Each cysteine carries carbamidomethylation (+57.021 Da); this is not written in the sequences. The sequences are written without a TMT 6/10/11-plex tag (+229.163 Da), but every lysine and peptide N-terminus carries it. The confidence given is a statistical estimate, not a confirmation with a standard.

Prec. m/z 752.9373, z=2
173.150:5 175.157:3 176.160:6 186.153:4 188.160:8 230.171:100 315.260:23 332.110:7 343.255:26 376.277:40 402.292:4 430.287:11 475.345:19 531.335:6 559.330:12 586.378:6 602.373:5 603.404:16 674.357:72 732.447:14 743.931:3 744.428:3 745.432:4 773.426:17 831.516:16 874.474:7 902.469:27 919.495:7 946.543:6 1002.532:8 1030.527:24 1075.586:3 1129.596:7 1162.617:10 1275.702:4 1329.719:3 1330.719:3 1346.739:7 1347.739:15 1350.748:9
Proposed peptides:
1. LSEDVEQVK | 0.99
Formula: C60[13C]8H115N13[15N]2O22 | Calculated monoisotopic mass: 1503.8550 Da | Mass error: +3.3 ppm | Neutral mass: 1503.860 Da | Residues the ladder does not order: none
Ions assigned:
173.150 5 ?
175.157 3 ?
176.160 6 ?
186.153 4 ?
188.160 8 ?
230.171 100 intact tag
315.260 23 a1+
332.110 7 SED internal
343.255 26 b1+
376.277 40 y1+
402.292 4 a2+
430.287 11 b2+
475.345 19 y2+
531.335 6 a3+
559.330 12 b3+
586.378 6 y3-NH3+
602.373 5 ?
603.404 16 y3+
674.357 72 b4+
732.447 14 y4+
743.931 3 precursor-H2O++
744.428 3 precursor-NH3++
745.432 4 a5+
773.426 17 b5+
831.516 16 y5+
874.474 7 a6+
902.469 27 b6+
919.495 7 ?
946.543 6 y6+
1002.532 8 a7+
1030.527 24 b7+
1075.586 3 y7+
1129.596 7 b8+
1162.617 10 y8+
1275.702 4 ?
1329.719 3 ?
1330.719 3 ?
1346.739 7 ?
1347.739 15 ?
1350.748 9 ?

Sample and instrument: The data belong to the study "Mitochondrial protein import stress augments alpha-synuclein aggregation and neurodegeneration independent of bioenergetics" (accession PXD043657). Species: Mus musculus. Recorded for this sample: material: spinal cord, Triton X-100 insoluble fraction; extract: 0.5% Triton X-100 insoluble fraction. Proteins were digested with trypsin. What were the spectra measured on? Orbitrap Fusion Lumos.